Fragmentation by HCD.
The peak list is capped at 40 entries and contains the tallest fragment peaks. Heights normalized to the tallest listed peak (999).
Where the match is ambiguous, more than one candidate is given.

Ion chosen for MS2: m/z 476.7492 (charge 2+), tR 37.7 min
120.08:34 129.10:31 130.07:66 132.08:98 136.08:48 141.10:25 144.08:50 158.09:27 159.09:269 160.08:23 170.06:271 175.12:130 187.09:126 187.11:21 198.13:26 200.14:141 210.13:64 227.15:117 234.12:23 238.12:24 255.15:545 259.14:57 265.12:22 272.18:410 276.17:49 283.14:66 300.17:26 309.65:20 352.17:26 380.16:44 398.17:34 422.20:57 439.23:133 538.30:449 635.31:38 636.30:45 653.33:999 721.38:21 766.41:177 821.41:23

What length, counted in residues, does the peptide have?
A total of 7 residues.

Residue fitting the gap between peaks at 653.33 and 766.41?
With a residue mass of 113.08, leucine or isoleucine (L/I) matches the gap of 113.08.

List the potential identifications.
WIDVYTR
Probability correct: 0.99

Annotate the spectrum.
mz,ion
175.12,y1
276.17,y2
439.23,y3
538.30,y4
653.33,y5
766.41,y6
300.17,b2
158.09,y1-NH3
259.14,y2-NH3
422.20,y3-NH3
635.31,y5-H2O
636.30,y5-NH3
272.18,a2
265.12,int. YT
136.08,imm(Y)
159.09,imm(W)

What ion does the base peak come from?
The peak at m/z 653.33 is assigned to y5, which represents the last 5 residues (DVYTR), charge 1+.

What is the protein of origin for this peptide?
Vascular endothelial growth factor B (VEGFB, P49765), residues 38 to 44.

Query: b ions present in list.
b2.